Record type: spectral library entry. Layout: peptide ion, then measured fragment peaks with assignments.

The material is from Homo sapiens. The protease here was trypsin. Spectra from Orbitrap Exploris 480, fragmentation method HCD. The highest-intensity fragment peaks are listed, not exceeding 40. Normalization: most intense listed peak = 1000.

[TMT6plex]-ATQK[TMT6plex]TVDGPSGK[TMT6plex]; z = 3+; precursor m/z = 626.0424
176.160[55]
188.160[50]
230.170[532] = tag ion
248.181[107]
273.212[77] = a1
301.207[82] = b1
304.194[63]
317.202[73]
359.212[41]
376.275[44] = y1
402.254[60] = b2
430.291[48]
433.296[70] = y2
444.289[75] = b4^2
480.815[73]
494.813[149] = b5^2
503.265[64]
517.276[45]
520.329[46] = y3
530.350[102]
544.347[132] = b6^2
601.359[43]
601.860[1000] = b7^2
611.366[70]
617.382[99] = y4
620.038[132] = p-H2O^3
630.371[83] = b8^2
674.403[704] = y5
788.460[92] = y11^2
789.430[126] = y6
823.977[110]
850.988[93]
859.496[229]
859.995[643]
888.498[45] = y7
989.544[43] = y8
1044.585[51]
1045.587[136]
1202.712[63] = b7
1561.855[63]
Assignment confidence: 0.99